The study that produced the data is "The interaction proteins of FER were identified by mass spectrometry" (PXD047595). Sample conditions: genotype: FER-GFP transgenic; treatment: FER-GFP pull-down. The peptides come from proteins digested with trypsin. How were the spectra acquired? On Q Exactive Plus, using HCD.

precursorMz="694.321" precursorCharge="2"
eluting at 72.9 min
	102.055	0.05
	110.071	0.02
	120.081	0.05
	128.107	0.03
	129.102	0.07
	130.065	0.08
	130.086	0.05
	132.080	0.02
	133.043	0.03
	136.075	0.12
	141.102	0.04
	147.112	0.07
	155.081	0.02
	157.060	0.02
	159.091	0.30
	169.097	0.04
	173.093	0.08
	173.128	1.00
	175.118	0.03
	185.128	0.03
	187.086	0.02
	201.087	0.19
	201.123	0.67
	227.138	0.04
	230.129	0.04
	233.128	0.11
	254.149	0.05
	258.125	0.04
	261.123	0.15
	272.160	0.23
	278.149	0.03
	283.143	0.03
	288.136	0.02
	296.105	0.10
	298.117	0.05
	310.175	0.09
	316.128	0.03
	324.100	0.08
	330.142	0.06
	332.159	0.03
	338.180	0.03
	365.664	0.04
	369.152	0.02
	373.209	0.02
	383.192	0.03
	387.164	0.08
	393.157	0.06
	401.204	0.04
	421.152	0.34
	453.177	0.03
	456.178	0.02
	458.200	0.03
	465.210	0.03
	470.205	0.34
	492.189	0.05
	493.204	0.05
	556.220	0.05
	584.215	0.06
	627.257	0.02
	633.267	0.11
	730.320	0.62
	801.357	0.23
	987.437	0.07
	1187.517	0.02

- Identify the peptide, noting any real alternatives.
  1. SLAEWAPYC(+57.02)YK (prob. 0.99)

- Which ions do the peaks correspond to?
  - imm. E, 102.055
- y_1-H2O, 129.102
- y_1-NH3, 130.086
- imm. C(cam), 133.043
- imm. Y, 136.075
- int AP-CO, 141.102
- y_1, 147.112
- imm. W, 159.091
- int AP, 169.097
- int AE-CO, 173.093
- a_2, 173.128
- int LA, 185.128
- int AE, 201.087
- b_2, 201.123
- int WA-CO, 230.129
- int PY-CO, 233.128
- b_3-H2O, 254.149
- int WA, 258.125
- int PY, 261.123
- b_3, 272.160
- int EW-CO, 288.136
- int YC(+57.02)-CO, 296.105
- int EW-H2O, 298.117
- y_2, 310.175
- int EW, 316.128
- int YC(+57.02), 324.100
- int APY, 332.159
- y_5²⁺, 365.664
- int AEW-H2O, 369.152
- a_4, 373.209
- b_4-H2O, 383.192
- int AEW, 387.164
- b_4, 401.204
- int PYC(+57.02), 421.152
- y_3-NH3, 453.177
- int AEWA, 458.200
- y_3, 470.205
- int APYC(+57.02), 492.189
- int PYC(+57.02)Y, 584.215
- y_4, 633.267
- y_5, 730.320
- y_6, 801.357
- y_7, 987.437
- y_9, 1187.517

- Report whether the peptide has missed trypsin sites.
  Count: 0.

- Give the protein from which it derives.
  Receptor-like protein kinase FERONIA (FER, Q9SCZ4), residues 748 to 758; number of other genes with the same peptide: 4.

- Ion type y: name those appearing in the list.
  y1, y2, y3, y4, y5, y6, y7 and y9.

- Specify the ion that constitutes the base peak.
  m/z 173.128 corresponds to a_2, i.e. the first 2 residues (SL), charge 1+, minus CO.